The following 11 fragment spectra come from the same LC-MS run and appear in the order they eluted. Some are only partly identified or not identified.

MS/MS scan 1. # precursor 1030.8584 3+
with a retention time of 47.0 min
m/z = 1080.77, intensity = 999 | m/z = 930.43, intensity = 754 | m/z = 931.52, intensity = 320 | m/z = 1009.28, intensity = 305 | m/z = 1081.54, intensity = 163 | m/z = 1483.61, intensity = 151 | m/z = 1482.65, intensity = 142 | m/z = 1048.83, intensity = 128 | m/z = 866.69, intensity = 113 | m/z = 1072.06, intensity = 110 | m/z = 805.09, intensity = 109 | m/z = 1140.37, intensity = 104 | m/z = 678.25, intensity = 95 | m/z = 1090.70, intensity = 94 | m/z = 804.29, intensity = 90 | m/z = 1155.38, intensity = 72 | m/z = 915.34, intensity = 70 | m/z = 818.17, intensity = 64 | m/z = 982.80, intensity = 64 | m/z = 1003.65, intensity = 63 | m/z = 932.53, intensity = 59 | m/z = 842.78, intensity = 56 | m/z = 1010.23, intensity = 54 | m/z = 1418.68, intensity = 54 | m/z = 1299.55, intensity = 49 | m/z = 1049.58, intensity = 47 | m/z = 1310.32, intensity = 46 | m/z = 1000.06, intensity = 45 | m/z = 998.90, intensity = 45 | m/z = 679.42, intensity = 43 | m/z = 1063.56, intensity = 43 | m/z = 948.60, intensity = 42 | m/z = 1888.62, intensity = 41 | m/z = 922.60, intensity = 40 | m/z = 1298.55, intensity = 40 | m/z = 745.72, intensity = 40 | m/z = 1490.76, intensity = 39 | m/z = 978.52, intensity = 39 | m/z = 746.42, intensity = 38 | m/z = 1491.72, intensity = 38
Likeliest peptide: (tmt)-AGMAAIADPHSQLDPNSM(ox)YQELQK(tmt) selected as M+1 (possible, 50%); or (tmt)-AGMAAIADPHSQLDP(ox)NSMYQELQK(tmt) selected as M+1 (unlikely, 5%); or something unlisted (possible, 45%)
Too few site-determining ions to place the modification firmly.
Assignments, taking the likeliest candidate: 746.42 is y4, 1482.65 is y10, 1080.77 is y16++, 930.43 is b8, 804.29 is b14++, 931.52 is b8 M+1, 1483.61 is y10 M+1

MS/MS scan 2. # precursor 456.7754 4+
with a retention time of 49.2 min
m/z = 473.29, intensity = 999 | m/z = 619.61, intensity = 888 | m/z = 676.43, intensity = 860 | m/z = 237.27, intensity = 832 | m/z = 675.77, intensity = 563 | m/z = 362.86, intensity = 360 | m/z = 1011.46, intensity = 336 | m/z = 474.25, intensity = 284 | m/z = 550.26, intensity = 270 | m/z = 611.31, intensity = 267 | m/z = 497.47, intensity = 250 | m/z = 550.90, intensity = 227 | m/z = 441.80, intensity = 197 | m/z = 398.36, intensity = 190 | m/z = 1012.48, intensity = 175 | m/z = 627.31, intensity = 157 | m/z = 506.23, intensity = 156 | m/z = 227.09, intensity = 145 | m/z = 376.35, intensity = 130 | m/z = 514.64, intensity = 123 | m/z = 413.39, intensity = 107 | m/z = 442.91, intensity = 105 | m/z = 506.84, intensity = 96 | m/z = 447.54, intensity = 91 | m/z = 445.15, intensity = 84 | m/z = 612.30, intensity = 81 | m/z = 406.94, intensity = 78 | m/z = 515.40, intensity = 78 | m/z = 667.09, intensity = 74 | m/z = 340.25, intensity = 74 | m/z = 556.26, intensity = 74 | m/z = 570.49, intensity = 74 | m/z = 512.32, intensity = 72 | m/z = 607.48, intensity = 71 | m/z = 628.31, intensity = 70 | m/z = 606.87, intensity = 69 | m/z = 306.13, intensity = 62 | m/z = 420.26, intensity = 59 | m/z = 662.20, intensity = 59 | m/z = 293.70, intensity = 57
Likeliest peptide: (tmt)-APNVLASEPEIPK(tmt) selected as M+1 (confident, 99%)
Mods: a TMT 6/10/11-plex tag on the N-terminus and a TMT 6/10/11-plex tag on K13; Intensity explained: 71%; From protein: Adenylate kinase 2, mitochondrial (Ak2, Q9WTP6); Protein's organism: Mus musculus; Order not fixed by the main ion series: A1-N3, P9-E10
Assignments: 376.35 is y1, 473.29 is y2, 237.27 is y2++, 293.70 is y3++, 406.94 is y5++, 514.64 is y7++, 550.26 is y8++, 606.87 is y9++, 512.32 is b3, 611.31 is b4, 306.13 is b4++, 362.86 is b5++, 441.80 is b7++, 1011.46 is b8, 619.61 is b10++, 675.77 is b11++, 497.47 is b8-H2O++, 667.09 is b11-H2O++, 398.36 is b6++ or b2, 474.25 is y2 M+1, 612.30 is b4 M+1, 1012.48 is b8 M+1

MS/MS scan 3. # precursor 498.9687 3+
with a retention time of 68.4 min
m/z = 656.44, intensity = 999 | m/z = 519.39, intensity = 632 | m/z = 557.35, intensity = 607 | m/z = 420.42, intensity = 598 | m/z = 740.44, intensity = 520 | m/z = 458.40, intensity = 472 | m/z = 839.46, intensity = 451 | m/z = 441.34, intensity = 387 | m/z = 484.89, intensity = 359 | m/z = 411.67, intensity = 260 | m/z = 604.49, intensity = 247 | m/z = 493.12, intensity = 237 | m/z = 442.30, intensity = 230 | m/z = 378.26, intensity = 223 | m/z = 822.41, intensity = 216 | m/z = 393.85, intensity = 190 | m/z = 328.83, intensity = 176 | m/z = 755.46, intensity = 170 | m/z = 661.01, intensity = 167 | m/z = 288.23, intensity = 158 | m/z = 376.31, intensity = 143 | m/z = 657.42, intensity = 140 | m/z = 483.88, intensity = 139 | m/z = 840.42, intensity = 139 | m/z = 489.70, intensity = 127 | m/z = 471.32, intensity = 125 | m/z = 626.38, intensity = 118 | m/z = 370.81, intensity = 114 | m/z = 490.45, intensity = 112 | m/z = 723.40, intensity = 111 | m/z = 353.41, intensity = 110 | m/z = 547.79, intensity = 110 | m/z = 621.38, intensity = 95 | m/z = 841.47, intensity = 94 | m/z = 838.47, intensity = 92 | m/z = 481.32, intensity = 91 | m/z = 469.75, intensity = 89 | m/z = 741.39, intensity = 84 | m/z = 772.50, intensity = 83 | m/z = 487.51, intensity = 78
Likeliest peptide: (tmt)-IDVVVNN(-nh3)AGILR (possible, 45%); or (tmt)-IDVVVN(-nh3)NAGILR (unlikely, 25%); or something unlisted (unlikely, 30%)
Too few site-determining ions to place the modification firmly.
Assignments, taking the likeliest candidate: 288.23 is y2, 626.38 is y6, 740.44 is y7, 370.81 is y7++, 839.46 is y8, 420.42 is y8++, 469.75 is y9++, 557.35 is b3, 656.44 is b4, 755.46 is b5, 483.88 is b7++, 547.79 is b9++, 604.49 is b10++, 661.01 is b11++, 723.40 is y7-NH3, 458.40 is y4 or b2, 519.39 is y10++ or b8++, 493.12 is precursor-H2O+++, 657.42 is b4 M+1, 741.39 is y7 M+1, 840.42 is y8 M+1

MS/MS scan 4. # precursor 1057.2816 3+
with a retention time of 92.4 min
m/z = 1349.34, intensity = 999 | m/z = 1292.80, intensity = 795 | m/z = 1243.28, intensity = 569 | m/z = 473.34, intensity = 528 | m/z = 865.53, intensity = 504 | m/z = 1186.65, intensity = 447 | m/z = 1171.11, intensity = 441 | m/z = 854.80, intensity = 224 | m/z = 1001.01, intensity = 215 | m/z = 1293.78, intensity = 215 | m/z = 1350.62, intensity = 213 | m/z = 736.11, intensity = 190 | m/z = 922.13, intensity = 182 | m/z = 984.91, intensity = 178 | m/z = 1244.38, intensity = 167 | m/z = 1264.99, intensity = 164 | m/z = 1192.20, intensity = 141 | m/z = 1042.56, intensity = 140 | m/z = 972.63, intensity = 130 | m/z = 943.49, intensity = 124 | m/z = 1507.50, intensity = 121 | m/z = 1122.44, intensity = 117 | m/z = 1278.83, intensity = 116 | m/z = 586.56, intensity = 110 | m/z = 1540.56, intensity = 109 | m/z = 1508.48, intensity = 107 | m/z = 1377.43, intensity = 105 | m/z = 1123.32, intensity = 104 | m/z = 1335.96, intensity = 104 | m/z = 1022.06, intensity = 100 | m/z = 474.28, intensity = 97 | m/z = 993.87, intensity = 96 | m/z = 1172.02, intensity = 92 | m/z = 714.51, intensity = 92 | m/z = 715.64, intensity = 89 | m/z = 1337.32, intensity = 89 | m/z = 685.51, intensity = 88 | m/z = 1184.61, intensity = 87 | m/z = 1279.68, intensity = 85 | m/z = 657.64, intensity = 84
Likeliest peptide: (tmt)-AGTESLPK(tmt)VEGSDITGIEEIVIPK(tmt) (probable, 90%)
Mods: a TMT 6/10/11-plex tag on the N-terminus, a TMT 6/10/11-plex tag on K8 and a TMT 6/10/11-plex tag on K24; Intensity explained: 60%; From protein: Small ribosomal subunit protein mS39 (Ptcd3, Q14C51); Protein's organism: Mus musculus; Order not fixed by the main ion series: A1-L6, P7-E10, G11-D13, I17-E18, P23-K24
Assignments: 473.34 is y2, 586.56 is y3, 685.51 is y4, 1192.20 is y18++, 736.11 is b10++, 865.53 is b13++, 922.13 is b14++, 972.63 is b15++, 1001.01 is b16++, 1122.44 is b18++, 1186.65 is b19++, 1243.28 is b20++, 1292.80 is b21++, 1349.34 is b22++, 474.28 is y2 M+1

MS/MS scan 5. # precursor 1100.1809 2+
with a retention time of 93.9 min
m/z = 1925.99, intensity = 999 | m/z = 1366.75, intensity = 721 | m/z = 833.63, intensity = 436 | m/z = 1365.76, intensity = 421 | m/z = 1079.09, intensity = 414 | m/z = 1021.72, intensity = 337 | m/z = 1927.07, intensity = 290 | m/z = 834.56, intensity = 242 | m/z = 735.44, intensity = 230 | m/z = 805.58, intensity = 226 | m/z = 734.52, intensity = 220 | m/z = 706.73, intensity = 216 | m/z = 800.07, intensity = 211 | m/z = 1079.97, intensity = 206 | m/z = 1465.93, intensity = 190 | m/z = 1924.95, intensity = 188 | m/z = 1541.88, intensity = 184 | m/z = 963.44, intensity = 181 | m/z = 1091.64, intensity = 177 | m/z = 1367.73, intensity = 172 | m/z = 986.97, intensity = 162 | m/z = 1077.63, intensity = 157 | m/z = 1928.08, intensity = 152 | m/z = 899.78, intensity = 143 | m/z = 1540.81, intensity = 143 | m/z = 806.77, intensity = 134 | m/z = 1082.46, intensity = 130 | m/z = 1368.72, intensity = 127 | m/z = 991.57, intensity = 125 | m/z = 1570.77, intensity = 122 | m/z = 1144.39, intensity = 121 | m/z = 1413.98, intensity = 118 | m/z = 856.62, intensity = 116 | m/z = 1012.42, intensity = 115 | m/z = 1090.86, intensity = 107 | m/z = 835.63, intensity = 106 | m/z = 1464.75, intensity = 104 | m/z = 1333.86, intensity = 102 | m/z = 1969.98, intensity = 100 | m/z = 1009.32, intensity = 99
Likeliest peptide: (tmt)-FK(tmt)VPQQILQGLVDVR selected as M+1 (likely, 75%); or (tmt)-FK(tmt)VPQQ(deam)ILQGLVDVR (unlikely, 15%); or (tmt)-FK(tmt)VPQ(deam)QILQGLVDVR (unlikely, 10%)
The extra dalton could be deamidation or an isotope peak.
From protein: Monoacylglycerol lipase ABHD6 (Abhd6, Q8R2Y0); Protein's organism: Mus musculus
Assignments, taking the likeliest candidate: 1012.42 is y9, 1365.76 is y12, 1464.75 is y13, 734.52 is b2, 833.63 is b3, 1540.81 is b9, 1924.95 is b13, 805.58 is a3, 1090.86 is precursor-H2O++, 834.56 is b3 M+1

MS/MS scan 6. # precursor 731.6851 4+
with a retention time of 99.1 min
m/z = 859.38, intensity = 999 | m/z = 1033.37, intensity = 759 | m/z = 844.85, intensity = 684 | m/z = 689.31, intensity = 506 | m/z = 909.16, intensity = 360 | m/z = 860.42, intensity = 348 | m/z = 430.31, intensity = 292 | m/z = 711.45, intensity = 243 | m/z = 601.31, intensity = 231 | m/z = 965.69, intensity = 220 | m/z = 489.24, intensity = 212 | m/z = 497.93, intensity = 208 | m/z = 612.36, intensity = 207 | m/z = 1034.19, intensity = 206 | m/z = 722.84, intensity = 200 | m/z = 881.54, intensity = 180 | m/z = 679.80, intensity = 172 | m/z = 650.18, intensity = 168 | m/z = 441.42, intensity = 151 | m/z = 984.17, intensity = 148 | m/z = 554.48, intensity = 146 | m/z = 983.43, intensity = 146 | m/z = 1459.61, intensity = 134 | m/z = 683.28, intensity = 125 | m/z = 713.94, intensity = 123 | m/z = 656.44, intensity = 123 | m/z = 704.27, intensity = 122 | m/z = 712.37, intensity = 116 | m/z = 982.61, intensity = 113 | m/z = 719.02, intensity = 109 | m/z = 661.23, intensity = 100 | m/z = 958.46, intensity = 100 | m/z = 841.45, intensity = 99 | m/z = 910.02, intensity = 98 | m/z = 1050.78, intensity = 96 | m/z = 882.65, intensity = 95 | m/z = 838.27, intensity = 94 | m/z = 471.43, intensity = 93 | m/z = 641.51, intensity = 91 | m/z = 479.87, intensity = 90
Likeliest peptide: (tmt)-PTLAVIGLIK(tmt)PLGSM(ox)VPTGETQAR (probable, 95%)
Mods: a TMT 6/10/11-plex tag on the N-terminus, a TMT 6/10/11-plex tag on K10 and oxidation on M15; Intensity explained: 60%; From protein: Flavin-containing monooxygenase 1 (Fmo1, P50285); Protein's organism: Mus musculus; Order not fixed by the main ion series: P1-A4, P11-L12, G13-M15, P17-T18, G19-R24
Assignments: 661.23 is y6, 859.38 is y8, 430.31 is y8++, 958.46 is y9, 479.87 is y9++, 1459.61 is y14, 909.16 is y15++, 965.69 is y16++, 1050.78 is y18++, 612.36 is b4, 711.45 is b5, 881.54 is b7, 441.42 is b7++, 497.93 is b8++, 554.48 is b9++, 838.27 is b12++, 983.43 is b15++, 1033.37 is b16++, 841.45 is y8-H2O, 712.37 is b5 M+1, 860.42 is y8 M+1, 882.65 is b7 M+1

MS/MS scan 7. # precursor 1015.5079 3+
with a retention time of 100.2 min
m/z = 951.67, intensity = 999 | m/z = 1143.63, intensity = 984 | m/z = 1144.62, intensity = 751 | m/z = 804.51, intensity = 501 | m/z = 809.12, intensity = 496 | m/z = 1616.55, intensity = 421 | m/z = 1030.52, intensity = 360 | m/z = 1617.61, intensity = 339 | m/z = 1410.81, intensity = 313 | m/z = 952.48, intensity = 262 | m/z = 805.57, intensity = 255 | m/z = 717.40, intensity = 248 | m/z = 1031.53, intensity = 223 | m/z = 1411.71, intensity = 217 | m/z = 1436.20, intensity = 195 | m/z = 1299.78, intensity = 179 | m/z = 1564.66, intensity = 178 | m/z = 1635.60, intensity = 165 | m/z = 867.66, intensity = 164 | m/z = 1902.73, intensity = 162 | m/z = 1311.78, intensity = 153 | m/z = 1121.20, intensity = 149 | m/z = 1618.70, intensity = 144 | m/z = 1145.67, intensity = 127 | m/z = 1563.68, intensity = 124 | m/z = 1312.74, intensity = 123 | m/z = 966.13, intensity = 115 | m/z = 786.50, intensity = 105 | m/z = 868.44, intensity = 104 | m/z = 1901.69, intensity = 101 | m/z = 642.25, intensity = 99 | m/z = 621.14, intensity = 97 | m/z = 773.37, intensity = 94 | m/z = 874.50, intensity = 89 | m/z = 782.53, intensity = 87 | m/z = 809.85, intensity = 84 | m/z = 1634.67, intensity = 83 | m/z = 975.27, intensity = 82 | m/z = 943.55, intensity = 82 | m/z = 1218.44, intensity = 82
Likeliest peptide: (tmt)-LNFLSPELPAVAEFS(-h2o)TNETMGHSADR (unlikely, 20%); or (tmt)-LNFLSPELPAVAE(-h2o)FSTNETMGHSADR (unlikely, 5%); or (tmt)-LNFLSPELPAVAEFST(-h2o)NETMGHSADR (unlikely, 5%); or something unlisted (likely, 70%)
Too few site-determining ions to place the modification firmly.
Assignments, taking the likeliest candidate: 642.25 is y6, 773.37 is y7, 874.50 is y8, 1218.44 is y11, 1563.68 is y14, 782.53 is y14++, 1634.67 is y15, 867.66 is y16++, 1901.69 is y18, 951.67 is y18++, 1121.20 is y21++, 717.40 is b4, 804.51 is b5, 1030.52 is b7, 1143.63 is b8, 1311.78 is b10, 1410.81 is b11, 786.50 is b5-H2O, 805.57 is b5 M+1, 1031.53 is b7 M+1, 1144.62 is b8 M+1, 1312.74 is b10 M+1, 1411.71 is b11 M+1

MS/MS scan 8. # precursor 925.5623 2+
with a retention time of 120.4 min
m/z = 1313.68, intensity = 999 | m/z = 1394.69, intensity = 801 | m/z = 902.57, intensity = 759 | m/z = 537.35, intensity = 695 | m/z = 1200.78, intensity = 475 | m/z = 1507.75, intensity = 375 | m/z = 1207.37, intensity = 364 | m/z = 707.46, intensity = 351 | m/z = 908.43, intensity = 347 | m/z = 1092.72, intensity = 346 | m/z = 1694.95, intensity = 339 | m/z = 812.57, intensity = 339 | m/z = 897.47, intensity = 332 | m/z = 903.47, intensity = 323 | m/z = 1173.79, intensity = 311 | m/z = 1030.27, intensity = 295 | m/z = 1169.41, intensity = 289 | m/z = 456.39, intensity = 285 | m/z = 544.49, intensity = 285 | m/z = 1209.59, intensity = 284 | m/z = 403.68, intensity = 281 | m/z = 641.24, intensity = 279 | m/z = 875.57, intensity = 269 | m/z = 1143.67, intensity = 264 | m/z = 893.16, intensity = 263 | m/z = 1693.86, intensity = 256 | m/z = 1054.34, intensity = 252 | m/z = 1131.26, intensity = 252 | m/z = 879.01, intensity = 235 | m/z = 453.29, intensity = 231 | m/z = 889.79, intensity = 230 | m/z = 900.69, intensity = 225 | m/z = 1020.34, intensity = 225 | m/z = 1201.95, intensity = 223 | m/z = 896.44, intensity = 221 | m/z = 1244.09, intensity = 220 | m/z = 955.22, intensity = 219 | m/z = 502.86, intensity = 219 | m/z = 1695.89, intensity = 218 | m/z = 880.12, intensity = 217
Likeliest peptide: (tmt)-LLGQFT(fo)LIGIPPAPR (likely, 80%); or something unlisted (unlikely, 20%)
Assignments: 537.35 is y5, 707.46 is y7, 1209.59 is y11, 1394.69 is y13, 1507.75 is y14, 456.39 is b2, 641.24 is b4, 1143.67 is b8, 1200.78 is b9, 1313.68 is b10, 1201.95 is b9 M+1

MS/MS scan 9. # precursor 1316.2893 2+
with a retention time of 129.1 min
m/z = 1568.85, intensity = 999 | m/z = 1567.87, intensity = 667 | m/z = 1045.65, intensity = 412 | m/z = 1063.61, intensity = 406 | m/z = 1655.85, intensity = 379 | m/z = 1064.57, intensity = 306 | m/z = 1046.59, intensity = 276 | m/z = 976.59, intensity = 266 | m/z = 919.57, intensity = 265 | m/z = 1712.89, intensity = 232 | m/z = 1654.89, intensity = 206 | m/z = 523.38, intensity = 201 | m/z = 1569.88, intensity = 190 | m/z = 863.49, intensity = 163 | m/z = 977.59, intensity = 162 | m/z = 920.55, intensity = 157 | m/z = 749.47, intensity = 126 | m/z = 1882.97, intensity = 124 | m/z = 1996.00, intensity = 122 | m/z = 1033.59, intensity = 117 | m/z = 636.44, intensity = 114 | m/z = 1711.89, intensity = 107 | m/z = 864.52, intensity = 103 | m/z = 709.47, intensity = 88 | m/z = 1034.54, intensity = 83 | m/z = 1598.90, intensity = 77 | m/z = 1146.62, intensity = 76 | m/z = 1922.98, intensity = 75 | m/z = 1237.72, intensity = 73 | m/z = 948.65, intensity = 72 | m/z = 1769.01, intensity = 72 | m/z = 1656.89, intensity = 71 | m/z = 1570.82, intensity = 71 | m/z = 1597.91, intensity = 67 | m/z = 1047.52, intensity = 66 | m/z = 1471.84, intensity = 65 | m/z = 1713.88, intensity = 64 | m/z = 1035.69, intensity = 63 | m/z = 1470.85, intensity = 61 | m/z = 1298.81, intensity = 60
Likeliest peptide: (tmt)-VGHILNLSPPLNLNPLWFK(tmt) selected as M+1 (possible, 50%); or (tmt)-VGHILNLSPPLN(deam)LNPLWFK(tmt) (unlikely, 35%); or (tmt)-VGHILN(deam)LSPPLNLNPLWFK(tmt) (unlikely, 10%)
The extra dalton could be deamidation or an isotope peak.
Assignments, taking the likeliest candidate: 709.47 is y3, 919.57 is y5, 1033.59 is y6, 1146.62 is y7, 1470.85 is y10, 1567.87 is y11, 1654.89 is y12, 636.44 is b4, 749.47 is b5, 863.49 is b6, 976.59 is b7, 1063.61 is b8, 1597.91 is b13, 1711.89 is b14, 1045.65 is b8-H2O, 948.65 is a7, 523.38 is y2 or b3, 864.52 is b6 M+1, 920.55 is y5 M+1, 977.59 is b7 M+1, 1034.54 is y6 M+1, 1064.57 is b8 M+1, 1471.84 is y10 M+1, 1598.90 is b13 M+1

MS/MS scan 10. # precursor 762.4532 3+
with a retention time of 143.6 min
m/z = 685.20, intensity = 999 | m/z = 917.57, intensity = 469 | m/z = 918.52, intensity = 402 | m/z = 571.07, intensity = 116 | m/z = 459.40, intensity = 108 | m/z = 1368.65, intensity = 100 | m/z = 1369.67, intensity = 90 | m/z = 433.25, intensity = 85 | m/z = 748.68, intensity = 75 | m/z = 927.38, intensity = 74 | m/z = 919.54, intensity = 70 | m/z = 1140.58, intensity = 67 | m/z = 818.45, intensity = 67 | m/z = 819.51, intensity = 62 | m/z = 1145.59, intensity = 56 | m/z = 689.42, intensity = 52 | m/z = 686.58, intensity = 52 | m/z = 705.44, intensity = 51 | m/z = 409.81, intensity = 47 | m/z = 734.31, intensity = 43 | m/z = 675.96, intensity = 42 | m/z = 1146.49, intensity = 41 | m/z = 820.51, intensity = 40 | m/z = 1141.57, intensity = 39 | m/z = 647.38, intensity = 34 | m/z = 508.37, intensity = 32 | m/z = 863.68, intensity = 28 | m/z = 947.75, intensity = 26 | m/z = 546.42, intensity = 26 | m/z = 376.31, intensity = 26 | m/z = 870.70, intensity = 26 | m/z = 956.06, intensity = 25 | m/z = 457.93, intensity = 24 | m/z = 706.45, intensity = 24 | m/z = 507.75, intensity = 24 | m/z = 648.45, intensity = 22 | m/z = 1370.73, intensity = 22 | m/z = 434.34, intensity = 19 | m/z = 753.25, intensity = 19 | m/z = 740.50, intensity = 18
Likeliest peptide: (tmt)-GISAFLVPMPT(fo)PGLTLGK(tmt) (likely, 80%); or something unlisted (unlikely, 20%)
Assignments: 376.31 is y1, 433.25 is y2, 546.42 is y3, 647.38 is y4, 457.93 is y7++, 1140.58 is y9, 571.07 is y9++, 1368.65 is y11, 685.20 is y11++, 734.31 is y12++, 705.44 is b5, 818.45 is b6, 917.57 is b7, 1145.59 is b9, 686.58 is b11++, 675.96 is y11-H2O++, 459.40 is b7++ or a3, 434.34 is y2 M+1, 706.45 is b5 M+1, 1141.57 is y9 M+1, 1146.49 is b9 M+1, 1369.67 is y11 M+1

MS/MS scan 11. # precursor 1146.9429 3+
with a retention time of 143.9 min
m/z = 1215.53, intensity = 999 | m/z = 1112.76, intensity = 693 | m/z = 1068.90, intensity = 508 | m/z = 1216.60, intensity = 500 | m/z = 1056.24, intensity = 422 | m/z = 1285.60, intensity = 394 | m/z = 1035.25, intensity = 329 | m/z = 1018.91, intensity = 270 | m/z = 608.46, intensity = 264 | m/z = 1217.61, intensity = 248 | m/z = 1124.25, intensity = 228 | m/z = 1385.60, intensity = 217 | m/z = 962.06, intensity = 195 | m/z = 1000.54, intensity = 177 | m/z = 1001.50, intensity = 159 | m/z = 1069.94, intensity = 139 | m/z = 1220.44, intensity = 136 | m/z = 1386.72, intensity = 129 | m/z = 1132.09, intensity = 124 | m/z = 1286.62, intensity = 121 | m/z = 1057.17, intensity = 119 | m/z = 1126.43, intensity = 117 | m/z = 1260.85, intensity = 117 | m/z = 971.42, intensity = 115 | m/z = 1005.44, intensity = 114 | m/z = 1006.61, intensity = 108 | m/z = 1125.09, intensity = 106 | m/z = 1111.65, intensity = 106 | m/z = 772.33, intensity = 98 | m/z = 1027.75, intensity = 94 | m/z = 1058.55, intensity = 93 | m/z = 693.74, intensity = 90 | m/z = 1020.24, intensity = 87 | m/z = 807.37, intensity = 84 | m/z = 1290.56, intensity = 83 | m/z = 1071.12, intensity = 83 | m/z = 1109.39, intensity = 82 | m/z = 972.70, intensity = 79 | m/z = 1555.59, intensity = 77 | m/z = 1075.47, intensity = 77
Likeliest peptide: (tmt)-N(deam)GDGVVDIGELQQGLQSLGIPLGQDAEEK(tmt) (likely, 75%); or something unlisted (unlikely, 25%)
Assignments: 1005.44 is y7, 1215.53 is y9, 608.46 is y9++, 1385.60 is y11, 1220.44 is y21++, 772.33 is b6, 1000.54 is b8, 1555.59 is b13, 807.37 is b14++, 971.42 is b17++, 1027.75 is b18++, 1056.24 is b19++, 1112.76 is b20++, 962.06 is b17-H2O++, 1216.60 is y9 M+1, 1386.72 is y11 M+1

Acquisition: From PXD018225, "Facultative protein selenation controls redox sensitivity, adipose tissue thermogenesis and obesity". The material is from Mus musculus. Tissue homogenized with TCEP and iodoacetamide or NEM alkylation, LysC/trypsin digestion, C18 SPE; nanoLC C18 180 min gradient, data-dependent MS/MS on Orbitrap (Fusion/Velos), some experiments with TMT SPS-MS3 quantitation. enzyme=trypsin. Instrument: LTQ Orbitrap Velos (fragmentation by CID). MS2 resolution: low (0.5 m/z tolerance).